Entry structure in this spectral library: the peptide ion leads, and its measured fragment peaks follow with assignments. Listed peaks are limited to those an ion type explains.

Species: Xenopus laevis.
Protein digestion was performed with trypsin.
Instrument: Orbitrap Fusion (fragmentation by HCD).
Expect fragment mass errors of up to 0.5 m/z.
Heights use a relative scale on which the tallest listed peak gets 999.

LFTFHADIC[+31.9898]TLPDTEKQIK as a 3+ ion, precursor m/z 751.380
[129.1:130] = y_1-H2O, [147.1:106] = y_1, [233.1:157] = a_2,
[261.1:83] = b_2, [388.3:66] = y_3, [479.9:915] = y_8^2+,
[498.3:65] = y_4-H2O, [509.1:60] = b_4, [516.4:117] = y_4,
[587.3:84] = y_10^2+, [646.3:140] = b_5, [699.3:192] = b_6-H2O,
[717.2:104] = b_6, [746.4:218] = y_6, [832.2:283] = b_7,
[861.4:168] = y_7, [941.4:96] = y_8-NH3, [945.3:339] = b_8,
[946.4:145] = b_8 isotope, [958.4:999] = y_8, [959.4:381] = y_8 isotope,
[1080.5:95] = b_9, [1181.5:99] = b_10, [1606.8:16] = y_14
Probability correct: 90%